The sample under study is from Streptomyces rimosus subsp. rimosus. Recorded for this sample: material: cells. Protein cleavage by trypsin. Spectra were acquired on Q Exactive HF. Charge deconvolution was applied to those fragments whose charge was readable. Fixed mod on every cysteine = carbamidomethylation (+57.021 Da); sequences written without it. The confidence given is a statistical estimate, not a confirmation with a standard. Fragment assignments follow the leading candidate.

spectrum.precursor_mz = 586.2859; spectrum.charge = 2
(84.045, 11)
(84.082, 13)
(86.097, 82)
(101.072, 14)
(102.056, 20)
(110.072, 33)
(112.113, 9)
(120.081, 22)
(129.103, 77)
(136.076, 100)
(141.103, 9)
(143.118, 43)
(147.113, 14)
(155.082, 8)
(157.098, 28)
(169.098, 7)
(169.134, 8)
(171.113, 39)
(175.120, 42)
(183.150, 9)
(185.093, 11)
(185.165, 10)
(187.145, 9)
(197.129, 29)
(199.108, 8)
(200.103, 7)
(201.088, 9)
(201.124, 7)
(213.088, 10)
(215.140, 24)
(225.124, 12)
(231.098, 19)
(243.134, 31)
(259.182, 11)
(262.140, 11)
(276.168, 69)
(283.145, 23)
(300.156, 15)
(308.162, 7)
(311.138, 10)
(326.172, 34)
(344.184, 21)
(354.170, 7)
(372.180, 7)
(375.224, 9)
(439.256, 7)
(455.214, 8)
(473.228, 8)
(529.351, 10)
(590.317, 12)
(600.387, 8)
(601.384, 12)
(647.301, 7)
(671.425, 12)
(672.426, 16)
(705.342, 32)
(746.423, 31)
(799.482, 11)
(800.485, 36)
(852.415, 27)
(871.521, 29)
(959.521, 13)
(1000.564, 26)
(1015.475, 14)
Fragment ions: 147.11 y1+ | 262.14 y2+ | 375.22 y3+ | 590.32 y5+ | 705.34 y6+ | 852.42 y7+ | 1015.48 y8+ | 157.10 b2+ | 129.10 a2+ | 84.05 Imm-Q-NH3 | 84.08 Imm-K-NH3 | 86.10 Imm-L/I | 101.07 Imm-Q | 120.08 Imm-F | 136.08 Imm-Y
Candidate: GVYFDSQIDK (0.95)
Chemical formula: C53H78N12O18; Calculated mass: 1170.5557 Da; Mass error: +1.3 ppm; Matched intensity: 35%; Bonds covered: 7 of 9; Protein match: DNA-directed RNA polymerase subunit beta (rpoB, A0ABY3Z409); Protein positions: 172-181; Protein's organism: Streptomyces rimosus; Measured neutral mass: 1170.557 Da; Peptide ends: one end was not made by the enzyme; Stretches of unproven order: G1-V2, S6-Q7